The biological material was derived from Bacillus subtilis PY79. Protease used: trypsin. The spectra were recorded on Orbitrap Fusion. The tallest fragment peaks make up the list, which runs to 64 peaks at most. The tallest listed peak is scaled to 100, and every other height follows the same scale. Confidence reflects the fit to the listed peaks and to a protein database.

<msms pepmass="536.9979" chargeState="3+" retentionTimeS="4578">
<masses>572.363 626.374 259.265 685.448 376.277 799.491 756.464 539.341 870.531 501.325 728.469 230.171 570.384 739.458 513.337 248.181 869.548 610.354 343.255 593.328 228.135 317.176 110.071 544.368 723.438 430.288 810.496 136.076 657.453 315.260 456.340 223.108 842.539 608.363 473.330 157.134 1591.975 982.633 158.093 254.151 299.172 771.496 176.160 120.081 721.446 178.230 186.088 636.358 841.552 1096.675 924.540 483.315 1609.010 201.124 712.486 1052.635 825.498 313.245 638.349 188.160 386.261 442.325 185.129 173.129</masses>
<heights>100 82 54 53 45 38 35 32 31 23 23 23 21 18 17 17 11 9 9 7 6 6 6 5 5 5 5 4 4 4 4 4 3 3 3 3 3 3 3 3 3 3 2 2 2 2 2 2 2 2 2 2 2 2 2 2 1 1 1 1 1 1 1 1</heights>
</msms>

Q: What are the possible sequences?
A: (tmt)-ISAAINALSYK(tmt) - 99%

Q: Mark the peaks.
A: 376.277 y1, 539.341 y2, 626.374 y3, 739.458 y4, 810.496 y5, 924.540 y6, 343.255 b1, 430.288 b2, 501.325 b3, 572.363 b4, 685.448 b5, 799.491 b6, 870.531 b7, 608.363 y3-H2O, 721.446 y4-H2O, 483.315 b3-H2O, 1052.635 b9-H2O, 315.260 a1, 473.330 a3, 544.368 a4, 657.453 a5, 771.496 a6, 842.539 a7, 157.134 internal AI-CO, 158.093 internal NA-CO, 173.129 internal LS-CO, 185.129 internal AI, 186.088 internal NA, 201.124 internal LS, 228.135 internal IN, 299.172 internal AIN, 136.076 imm(Y), 230.171 cleaved tag

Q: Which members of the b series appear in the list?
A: b1, b2, b3, b4, b5, b6 and b7.

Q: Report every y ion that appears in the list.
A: y1, y2, y3, y4, y5 and y6.

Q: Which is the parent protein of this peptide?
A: Uncharacterized oxidoreductase YcsN (ycsN, P42972), residues 271 to 281.

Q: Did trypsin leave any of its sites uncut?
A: None present.